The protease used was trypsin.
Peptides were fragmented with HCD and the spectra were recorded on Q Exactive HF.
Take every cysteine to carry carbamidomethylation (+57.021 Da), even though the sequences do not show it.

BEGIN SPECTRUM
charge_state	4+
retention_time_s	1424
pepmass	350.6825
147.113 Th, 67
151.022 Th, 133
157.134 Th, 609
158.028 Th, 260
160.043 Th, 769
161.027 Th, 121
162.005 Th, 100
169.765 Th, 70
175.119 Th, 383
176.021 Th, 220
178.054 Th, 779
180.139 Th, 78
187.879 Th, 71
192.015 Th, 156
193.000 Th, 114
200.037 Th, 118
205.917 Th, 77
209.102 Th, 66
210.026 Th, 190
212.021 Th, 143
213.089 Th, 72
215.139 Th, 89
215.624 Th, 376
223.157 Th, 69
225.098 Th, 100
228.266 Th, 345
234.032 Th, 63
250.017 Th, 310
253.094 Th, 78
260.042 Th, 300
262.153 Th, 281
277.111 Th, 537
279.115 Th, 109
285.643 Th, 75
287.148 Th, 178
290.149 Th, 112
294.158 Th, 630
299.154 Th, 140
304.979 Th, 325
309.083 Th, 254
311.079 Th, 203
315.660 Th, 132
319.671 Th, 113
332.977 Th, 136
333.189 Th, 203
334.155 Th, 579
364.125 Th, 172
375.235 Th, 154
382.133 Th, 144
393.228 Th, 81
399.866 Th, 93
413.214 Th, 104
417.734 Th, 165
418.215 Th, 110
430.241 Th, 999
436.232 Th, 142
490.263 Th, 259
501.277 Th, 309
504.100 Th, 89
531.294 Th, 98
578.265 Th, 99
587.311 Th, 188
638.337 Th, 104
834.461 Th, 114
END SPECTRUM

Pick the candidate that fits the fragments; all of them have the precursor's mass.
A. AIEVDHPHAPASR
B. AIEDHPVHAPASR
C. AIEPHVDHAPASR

Choice B (AIEDHPVHAPASR). For the b and y ions, the match counts are 8 for A, 10 for B and 8 for C.

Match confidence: 0.99
Identified fragments: a2 at 157.13; y1 at 175.12; y4^2+ at 215.62; y2 at 262.15; y6^2+ at 319.67; y3 at 333.19; int(EDH-18) at 364.13; int(EDH) at 382.13; y4-17 at 413.21; y8^2+ at 417.73; y4 at 430.24; y5 at 501.28; y6 at 638.34; y8 at 834.46